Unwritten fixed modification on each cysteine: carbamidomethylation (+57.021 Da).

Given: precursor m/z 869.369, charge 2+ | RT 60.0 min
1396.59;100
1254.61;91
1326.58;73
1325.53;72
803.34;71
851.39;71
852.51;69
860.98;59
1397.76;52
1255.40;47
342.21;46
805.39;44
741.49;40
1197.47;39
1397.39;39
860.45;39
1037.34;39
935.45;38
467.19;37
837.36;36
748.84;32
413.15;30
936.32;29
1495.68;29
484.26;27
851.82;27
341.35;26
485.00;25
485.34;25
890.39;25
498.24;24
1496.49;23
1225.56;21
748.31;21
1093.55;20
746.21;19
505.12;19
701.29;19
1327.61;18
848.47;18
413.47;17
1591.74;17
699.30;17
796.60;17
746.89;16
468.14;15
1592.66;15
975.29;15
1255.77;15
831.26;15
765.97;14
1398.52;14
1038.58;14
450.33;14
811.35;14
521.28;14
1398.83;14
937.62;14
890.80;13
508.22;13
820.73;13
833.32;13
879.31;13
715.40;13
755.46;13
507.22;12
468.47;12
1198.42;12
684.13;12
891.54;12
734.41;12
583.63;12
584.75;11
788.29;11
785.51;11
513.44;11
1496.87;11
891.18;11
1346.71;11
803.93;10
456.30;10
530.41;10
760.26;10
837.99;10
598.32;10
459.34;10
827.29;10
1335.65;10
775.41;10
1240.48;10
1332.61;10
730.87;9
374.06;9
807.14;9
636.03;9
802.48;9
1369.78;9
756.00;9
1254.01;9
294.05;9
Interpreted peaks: y2 = 294.05; b3 = 342.21; b4 = 413.15; a5 = 456.30; b5-NH3 = 467.19; b5-NH3 isotope = 468.14; b5 = 484.26; y4 = 498.24; b7 = 701.29; y6 = 746.21; y14++ = 748.31; y7 = 803.34; b8 = 848.47; precursor-H2O++ = 860.45; y8 = 890.39; b9 = 935.45; b9 isotope = 936.32; y9 = 1037.34; b11 = 1093.55; y10 = 1197.47; y10 isotope = 1198.42; b12 = 1240.48; y11 = 1254.61; y12 = 1325.53; y12 isotope = 1326.58; y13 = 1396.59; y13 isotope = 1397.39; y14 = 1495.68; y14 isotope = 1496.49; b15 = 1591.74; b15 isotope = 1592.66
Matches:
* NQVAAGCFSGTM(+15.99)M(+15.99)GFK, probability 99%
Modifications: oxidation on M12 and oxidation on M13 | Elemental formula: C72H112N20O24S3 | Monoisotopic mass: 1736.7320 Da | Bonds covered: 13 of 15 | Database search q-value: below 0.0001 | From protein: NADH dehydrogenase [ubiquinone] 1 alpha subcomplex subunit 11 (AB1Y20_023729, A0AB34JEA1) | Residues: 84-99

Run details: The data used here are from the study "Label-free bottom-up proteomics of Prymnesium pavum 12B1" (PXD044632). Sample origin: Prymnesium parvum. Recorded for this sample: strain: 12B1; material: lyophilized cell pellet; extract: tryptic peptides (urea/SDS lysate). The enzyme used for digestion was trypsin. Spectra were recorded on Orbitrap Fusion using CID fragmentation. Fragment tolerance: 0.5 m/z.